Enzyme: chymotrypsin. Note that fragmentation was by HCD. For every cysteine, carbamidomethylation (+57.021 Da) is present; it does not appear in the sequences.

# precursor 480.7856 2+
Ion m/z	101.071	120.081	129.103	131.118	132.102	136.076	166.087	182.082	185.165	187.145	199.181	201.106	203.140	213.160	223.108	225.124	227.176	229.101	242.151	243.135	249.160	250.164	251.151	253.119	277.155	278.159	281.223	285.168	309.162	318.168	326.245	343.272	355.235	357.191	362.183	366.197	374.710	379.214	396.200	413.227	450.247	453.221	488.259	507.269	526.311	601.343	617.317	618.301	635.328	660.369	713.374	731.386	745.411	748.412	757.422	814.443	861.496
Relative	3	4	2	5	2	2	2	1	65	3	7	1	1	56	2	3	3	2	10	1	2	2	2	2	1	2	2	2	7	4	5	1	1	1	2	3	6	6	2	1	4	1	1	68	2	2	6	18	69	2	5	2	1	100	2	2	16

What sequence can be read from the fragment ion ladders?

The precursor, m/z 480.7856 with charge state 2+, has neutral mass 959.557 Da.

From a start of water plus a proton (19.018), the y ions read from the C-terminal end:
y1 166.087: +147.069 = F
y2 223.108: +57.021 = G
y3 379.214: +156.106 = R
y4 450.247: +71.033 = A
y5 507.269: +57.022 = G
y6 635.328: +128.059 = Q
y7 748.412: +113.084 = L/I
y8 861.496: +113.084 = L/I
Interval from the last y ion to the full peptide (MH+): 99.07 = V

b-ion ladder, read starting at the N-terminus, from a single proton (1.007):
b2 213.160: +212.153 = a gap that could be L/I + V
b3 326.245: +113.085 = L/I

The peptide comes out as VLLQGARGF, calculated mass 959.555 Da. Caveat: nothing in these steps tells L from I.

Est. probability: 99%
Annotation: 101.071 -> Q immonium | 120.081 -> F immonium | 166.087 -> y1 | 185.165 -> a2 | 199.181 -> int(LL-CO) | 213.160 -> b2 | 223.108 -> y2 | 227.176 -> int(LL) | 242.151 -> int(LQ) | 285.168 -> int(GAR) | 318.168 -> y6 2+ | 326.245 -> b3 | 355.235 -> int(LLQ) | 362.183 -> y3-NH3 | 366.197 -> y7-NH3 2+ | 374.710 -> y7 2+ | 379.214 -> y3 | 413.227 -> int(QGAR) | 450.247 -> y4 | 507.269 -> y5 | 618.301 -> y6-NH3 | 635.328 -> y6 | 731.386 -> y7-NH3 | 748.412 -> y7 | 861.496 -> y8